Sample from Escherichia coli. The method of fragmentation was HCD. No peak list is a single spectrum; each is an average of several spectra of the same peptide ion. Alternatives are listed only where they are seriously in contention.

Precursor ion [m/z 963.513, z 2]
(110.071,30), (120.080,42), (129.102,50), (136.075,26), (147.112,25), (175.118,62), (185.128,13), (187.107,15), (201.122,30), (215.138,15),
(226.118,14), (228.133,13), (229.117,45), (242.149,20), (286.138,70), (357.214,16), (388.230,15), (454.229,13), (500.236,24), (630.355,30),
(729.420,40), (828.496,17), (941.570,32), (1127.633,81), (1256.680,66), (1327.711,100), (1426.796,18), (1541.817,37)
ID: LDGVDVAEGELVVLENVR 99%
PTMs: none
Molecular formula: C83H140N22O30
Matched intensity: 70%
Protein match: Phosphoglycerate kinase (pgk, P0A799)
Location: 96-113
Organism: Escherichia coli
Order not shown by the fragments: L1-D2, G9-E10, L14-E15, N16-V17
Ions assigned: y(1) 175.118, a(2) 201.122, b(2) 229.117, b(3) 286.138, y(3) 388.230, b(5) 500.236, y(5) 630.355, y(6) 729.420, y(7) 828.496, y(8) 941.570, y(10) 1127.633, y(11) 1256.680, y(12) 1327.711, y(13) 1426.796, y(14) 1541.817